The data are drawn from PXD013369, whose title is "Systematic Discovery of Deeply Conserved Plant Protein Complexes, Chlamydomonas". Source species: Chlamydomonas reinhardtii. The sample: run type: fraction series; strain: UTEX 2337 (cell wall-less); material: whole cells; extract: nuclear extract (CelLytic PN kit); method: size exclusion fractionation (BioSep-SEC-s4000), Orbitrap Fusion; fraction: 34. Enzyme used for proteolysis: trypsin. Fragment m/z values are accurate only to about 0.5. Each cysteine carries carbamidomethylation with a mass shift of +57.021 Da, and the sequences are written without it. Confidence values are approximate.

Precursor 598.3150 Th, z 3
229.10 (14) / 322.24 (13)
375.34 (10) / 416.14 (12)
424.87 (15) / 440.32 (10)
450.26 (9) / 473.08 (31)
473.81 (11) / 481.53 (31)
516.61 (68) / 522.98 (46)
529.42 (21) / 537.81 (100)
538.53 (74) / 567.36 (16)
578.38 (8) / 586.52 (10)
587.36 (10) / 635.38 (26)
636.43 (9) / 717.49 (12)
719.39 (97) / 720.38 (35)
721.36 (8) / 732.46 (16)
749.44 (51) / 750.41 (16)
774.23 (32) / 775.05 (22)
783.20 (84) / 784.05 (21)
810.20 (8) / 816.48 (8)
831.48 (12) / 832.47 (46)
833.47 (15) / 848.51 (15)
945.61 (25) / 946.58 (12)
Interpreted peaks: 322.24: y2 | 450.26: y3 | 578.38: y4 | 635.38: y5 | 749.44: y6 | 375.34: y6^2+ | 848.51: y7 | 424.87: y7^2+ | 481.53: y8^2+ | 537.81: y9^2+ | 783.20: y13^2+ | 229.10: b2 | 719.39: b6 | 832.47: b7 | 945.61: b8 | 522.98: b9^2+ | 810.20: b14^2+ | 732.46: y6-NH3 | 831.48: y7-NH3 or y14-H2O^2+ | 636.43: y5 isotope | 720.38: b6 isotope | 750.41: y6 isotope | 833.47: b7 isotope | 946.58: b8 isotope
Peptide call: IDPYMVILVNGQQFR [confident, 99%]
Elemental formula: C82H129N21O22S
Mass error: -6.1 ppm
Matched intensity: 66%
Backbone bonds with an ion: 10 of 14
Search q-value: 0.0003
Protein: Uncharacterized protein (CHLRE_16g685573v5, A8JBB0)
Position in protein: 27-41
Protein's organism: Chlamydomonas reinhardtii
Measured neutral mass: 1791.923 Da
Residues the ladder does not order: I1-D2, P3-V6